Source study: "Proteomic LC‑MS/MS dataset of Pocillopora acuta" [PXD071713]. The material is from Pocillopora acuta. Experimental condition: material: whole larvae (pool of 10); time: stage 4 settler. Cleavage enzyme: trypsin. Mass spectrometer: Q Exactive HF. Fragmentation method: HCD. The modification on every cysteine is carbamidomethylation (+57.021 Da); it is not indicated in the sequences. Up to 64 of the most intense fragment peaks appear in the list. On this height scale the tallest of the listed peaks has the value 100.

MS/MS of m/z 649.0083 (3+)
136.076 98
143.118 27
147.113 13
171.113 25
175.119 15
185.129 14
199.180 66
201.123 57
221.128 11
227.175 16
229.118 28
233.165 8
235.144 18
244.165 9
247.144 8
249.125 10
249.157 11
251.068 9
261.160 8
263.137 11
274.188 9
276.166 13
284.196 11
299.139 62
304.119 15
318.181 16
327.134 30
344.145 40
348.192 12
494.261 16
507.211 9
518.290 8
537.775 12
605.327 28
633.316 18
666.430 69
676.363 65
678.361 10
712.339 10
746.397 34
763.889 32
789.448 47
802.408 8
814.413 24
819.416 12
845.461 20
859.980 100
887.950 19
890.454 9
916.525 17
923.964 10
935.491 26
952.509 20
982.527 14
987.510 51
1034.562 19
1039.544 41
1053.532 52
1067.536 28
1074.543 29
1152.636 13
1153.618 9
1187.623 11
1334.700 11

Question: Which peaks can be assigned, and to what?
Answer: 143.118 a2+; 171.113 b2+; 175.119 y1+; 318.181 b3+; 633.316 y6+; 746.397 y7+; 763.889 y15++; 814.413 y16++; 845.461 y8+; 887.950 y17++; 982.527 y9+; 1039.544 y10+; 1152.636 y11+

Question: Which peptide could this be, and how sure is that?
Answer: VAFTGSTEIGHVIMQAAGR
Probability: 90%

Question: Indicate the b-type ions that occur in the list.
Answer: b2 and b3.

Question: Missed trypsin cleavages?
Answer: None present.